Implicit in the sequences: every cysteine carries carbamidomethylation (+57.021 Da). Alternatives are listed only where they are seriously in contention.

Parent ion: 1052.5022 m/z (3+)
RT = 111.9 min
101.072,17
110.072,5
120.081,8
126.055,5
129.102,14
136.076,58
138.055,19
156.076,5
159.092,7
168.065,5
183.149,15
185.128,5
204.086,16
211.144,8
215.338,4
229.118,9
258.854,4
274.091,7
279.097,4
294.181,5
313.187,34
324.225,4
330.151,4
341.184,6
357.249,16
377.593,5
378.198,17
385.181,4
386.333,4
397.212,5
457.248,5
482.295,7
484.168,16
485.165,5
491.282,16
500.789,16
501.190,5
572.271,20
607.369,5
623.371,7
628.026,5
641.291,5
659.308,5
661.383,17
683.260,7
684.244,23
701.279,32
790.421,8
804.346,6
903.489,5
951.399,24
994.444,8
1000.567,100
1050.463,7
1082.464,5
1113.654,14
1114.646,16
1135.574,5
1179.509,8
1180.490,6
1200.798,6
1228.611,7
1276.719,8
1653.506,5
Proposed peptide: N[+0.9840]GDNVEAPPVYDSYEVEYLPIEGLLSSGK
Confidence in the match: likely, 75%
Next best: NGDN[+0.9840]VEAPPVYDSYEVEYLPIEGLLSSGK (long shot, 15%)
Localization is not certain.
Protein: Seizure protein 6 homolog (SEZ6, Q53EL9)
Protein positions: 475-503
Organism: Homo sapiens
Neutral mass: 3154.485 Da
Peak labels (top candidate): 129.10 y1-H2O+; 136.08 Imm-Y; 183.15 internal LP-CO; 211.14 internal LP; 229.12 internal VE; 279.10 internal YD; 294.18 internal PPV; 324.23 internal LPI; 378.20 y4+; 457.25 internal PPVY; 484.17 b5-NH3+; 491.28 y5+; 500.79 y10++; 501.19 b5+; 572.27 internal PPVYD; 623.37 internal PIEGLL; 661.38 y7+; 683.26 b7-H2O+; 684.24 b7-NH3+; 701.28 b7+; 790.42 y8+; 994.44 b10+; 1000.57 y10+; 1113.65 y11+; 1276.72 y12+

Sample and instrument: Species of origin: Homo sapiens. CSF proteins reduced (DTT), alkylated (iodoacetamide), trypsin digested; nanoUPLC C18 HSS T3 column, 120 min gradient; Q Exactive DDA Top12; Progenesis label-free quantification, Mascot search. Sample conditions: material: cerebrospinal fluid; method: label-free nanoLC-MS/MS, Q Exactive DDA Top12. Acquired with HCD fragmentation.